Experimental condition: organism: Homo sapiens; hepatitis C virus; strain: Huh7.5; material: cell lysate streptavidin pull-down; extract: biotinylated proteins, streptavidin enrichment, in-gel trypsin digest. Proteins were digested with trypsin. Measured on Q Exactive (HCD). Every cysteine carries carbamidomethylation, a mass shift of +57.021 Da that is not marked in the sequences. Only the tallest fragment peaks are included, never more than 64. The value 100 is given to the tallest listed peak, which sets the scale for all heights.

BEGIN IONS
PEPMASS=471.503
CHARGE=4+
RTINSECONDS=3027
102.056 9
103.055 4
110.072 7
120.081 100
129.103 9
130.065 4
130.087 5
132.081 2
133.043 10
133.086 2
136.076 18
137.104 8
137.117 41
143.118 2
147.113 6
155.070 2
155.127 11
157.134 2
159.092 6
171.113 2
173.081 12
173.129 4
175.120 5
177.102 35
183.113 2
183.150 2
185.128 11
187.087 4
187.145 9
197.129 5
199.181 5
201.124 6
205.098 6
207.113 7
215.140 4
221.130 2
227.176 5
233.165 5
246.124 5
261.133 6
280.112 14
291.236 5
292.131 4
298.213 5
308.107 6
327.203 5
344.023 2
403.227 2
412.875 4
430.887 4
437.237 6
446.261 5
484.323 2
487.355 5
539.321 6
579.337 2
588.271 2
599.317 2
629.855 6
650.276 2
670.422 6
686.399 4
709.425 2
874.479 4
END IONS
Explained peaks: 120.081 imm F, 137.117 y1-H2O, 177.102 a2, 155.127 y1, 133.043 imm C(cam), 102.056 imm E, 187.145 y3-NH3^2+, 629.855 y10^2+, 205.098 b2, 291.236 y2, 487.355 y4, 686.399 y11^2+, 874.479 y7, 187.087 b2-H2O, 579.337 y9^2+
ID: GFCFITFK(+8)EEEPVK(+8)K(+8) (confidence 85%)
Calculated mass: 1881.9761 Da; Intensity explained: 51%; Backbone bonds with an ion: 8 of 14; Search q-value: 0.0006; Protein match: Heterogeneous nuclear ribonucleoprotein D0 (HNRNPD, Q14103)